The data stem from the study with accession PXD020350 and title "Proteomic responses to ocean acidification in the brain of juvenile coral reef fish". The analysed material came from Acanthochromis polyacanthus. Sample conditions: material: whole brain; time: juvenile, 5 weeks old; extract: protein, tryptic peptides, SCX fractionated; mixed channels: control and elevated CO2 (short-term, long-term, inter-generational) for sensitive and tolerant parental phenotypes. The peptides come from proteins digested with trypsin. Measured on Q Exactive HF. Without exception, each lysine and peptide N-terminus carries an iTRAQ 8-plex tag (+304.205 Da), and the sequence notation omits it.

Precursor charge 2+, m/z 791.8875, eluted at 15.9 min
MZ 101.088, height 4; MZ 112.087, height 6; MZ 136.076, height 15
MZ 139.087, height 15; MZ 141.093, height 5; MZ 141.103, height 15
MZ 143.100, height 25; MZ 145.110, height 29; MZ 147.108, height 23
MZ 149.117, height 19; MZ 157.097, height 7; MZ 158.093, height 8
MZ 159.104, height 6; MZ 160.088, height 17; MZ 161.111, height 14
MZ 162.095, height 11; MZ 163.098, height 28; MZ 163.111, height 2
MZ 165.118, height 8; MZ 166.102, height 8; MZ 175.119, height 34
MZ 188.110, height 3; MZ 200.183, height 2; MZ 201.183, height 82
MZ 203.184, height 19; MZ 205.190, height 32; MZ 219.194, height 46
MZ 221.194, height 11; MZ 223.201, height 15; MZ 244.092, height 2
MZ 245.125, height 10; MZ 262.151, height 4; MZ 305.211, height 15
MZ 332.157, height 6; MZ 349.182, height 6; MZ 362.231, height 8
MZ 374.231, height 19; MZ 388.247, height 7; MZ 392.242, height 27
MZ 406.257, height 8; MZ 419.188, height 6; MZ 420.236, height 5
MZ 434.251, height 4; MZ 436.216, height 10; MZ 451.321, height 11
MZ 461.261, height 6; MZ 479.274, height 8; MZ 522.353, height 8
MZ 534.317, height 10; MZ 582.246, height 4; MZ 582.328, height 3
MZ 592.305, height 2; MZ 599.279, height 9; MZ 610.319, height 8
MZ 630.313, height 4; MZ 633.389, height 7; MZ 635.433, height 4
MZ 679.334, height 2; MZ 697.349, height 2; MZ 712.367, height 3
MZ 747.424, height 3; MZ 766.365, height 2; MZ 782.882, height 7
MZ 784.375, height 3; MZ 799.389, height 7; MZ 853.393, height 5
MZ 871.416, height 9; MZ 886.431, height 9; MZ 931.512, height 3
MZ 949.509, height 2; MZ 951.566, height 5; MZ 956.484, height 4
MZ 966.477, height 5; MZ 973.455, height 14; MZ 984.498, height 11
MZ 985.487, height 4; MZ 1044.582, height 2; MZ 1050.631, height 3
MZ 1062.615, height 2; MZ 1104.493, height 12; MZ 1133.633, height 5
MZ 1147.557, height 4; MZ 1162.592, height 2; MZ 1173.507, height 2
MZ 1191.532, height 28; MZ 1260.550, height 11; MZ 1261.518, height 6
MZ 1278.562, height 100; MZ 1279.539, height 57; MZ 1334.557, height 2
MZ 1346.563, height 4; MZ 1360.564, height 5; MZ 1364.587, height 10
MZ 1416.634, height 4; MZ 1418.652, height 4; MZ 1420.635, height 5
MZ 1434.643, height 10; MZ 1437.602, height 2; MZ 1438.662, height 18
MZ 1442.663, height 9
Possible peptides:
#1 SSMSSSLYSSSR - very high
Mods: only the fixed ones; Molecular formula: C57[13C]7H107N18[15N]O25S; Monoisotopic mass: 1581.7611 Da; Mass error: -0.4 ppm; Bonds covered: 11 of 11; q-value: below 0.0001; Protein's organism: Acanthochromis polyacanthus; Precursor neutral mass: 1581.760 Da
Peak identities: 175.12: y1+, 262.15: y2+, 349.18: y3+, 436.22: y4+, 599.28: y5+, 712.37: y6+, 799.39: y7+, 886.43: y8+, 973.46: y9+, 1104.49: y10+, 1191.53: y11+, 392.24: b1+, 479.27: b2+, 610.32: b3+, 697.35: b4+, 784.38: b5+, 871.42: b6+, 984.50: b7+, 1147.56: b8+, 158.09: y1-NH3+, 245.13: y2-NH3+, 332.16: y3-NH3+, 419.19: y4-NH3+, 582.25: y5-NH3+, 1173.51: y11-H2O+, 461.26: b2-H2O+, 592.31: b3-H2O+, 679.33: b4-H2O+, 766.37: b5-H2O+, 853.39: b6-H2O+, 966.48: b7-H2O+, 582.33: a3+, 782.88: p-H2O++, 112.09: immonium R-NH3, 136.08: immonium Y, 305.21: cleaved tag